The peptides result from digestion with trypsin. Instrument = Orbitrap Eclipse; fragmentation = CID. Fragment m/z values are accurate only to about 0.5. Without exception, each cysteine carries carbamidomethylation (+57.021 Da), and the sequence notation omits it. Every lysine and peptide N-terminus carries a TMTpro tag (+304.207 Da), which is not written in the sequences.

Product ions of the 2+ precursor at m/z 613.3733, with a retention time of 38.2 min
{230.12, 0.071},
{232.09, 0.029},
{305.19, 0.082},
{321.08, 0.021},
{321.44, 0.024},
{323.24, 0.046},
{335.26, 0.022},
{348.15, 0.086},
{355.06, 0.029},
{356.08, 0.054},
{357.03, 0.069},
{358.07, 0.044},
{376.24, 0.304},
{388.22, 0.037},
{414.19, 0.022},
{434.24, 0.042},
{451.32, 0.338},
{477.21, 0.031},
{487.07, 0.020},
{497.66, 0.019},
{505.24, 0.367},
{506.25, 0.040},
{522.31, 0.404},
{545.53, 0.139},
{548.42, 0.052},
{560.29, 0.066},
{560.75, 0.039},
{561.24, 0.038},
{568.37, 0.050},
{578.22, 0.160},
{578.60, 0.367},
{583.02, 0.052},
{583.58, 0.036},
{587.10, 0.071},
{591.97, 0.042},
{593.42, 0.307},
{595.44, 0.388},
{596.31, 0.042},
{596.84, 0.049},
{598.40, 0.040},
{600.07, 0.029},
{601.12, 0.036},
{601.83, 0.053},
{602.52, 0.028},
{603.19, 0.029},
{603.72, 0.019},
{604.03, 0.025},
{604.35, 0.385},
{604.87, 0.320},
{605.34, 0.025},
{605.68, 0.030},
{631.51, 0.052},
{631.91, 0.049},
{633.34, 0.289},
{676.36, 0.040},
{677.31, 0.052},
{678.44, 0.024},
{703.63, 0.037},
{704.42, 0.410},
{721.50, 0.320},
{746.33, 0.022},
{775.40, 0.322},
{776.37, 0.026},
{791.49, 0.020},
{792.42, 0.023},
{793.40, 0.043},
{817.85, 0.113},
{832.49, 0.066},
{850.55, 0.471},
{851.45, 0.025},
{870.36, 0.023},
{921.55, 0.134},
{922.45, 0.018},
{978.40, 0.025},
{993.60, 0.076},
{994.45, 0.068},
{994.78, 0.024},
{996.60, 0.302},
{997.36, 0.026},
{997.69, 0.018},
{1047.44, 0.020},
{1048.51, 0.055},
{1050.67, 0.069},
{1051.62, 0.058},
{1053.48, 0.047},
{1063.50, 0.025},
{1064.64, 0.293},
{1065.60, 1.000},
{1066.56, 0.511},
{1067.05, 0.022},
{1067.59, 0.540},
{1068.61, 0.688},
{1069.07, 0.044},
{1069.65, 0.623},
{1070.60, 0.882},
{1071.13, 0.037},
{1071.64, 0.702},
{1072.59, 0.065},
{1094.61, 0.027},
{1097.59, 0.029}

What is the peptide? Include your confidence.
- AGAEAAK: high, 95%

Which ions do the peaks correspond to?
451.32: y1, 522.31: y2, 593.42: y3, 793.40: y5, 850.55: y6, 376.24: b1, 633.34: b4, 704.42: b5, 775.40: b6, 434.24: y1-NH3, 832.49: y6-H2O, 348.15: a1, 676.36: a5, 604.35: p-H2O^2+, 851.45: y6 isotope

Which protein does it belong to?
Uncharacterized protein (KY5_6298c, A0A291QII1), residues 184 to 190 (shared; other genes: 1).

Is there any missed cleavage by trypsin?
Zero.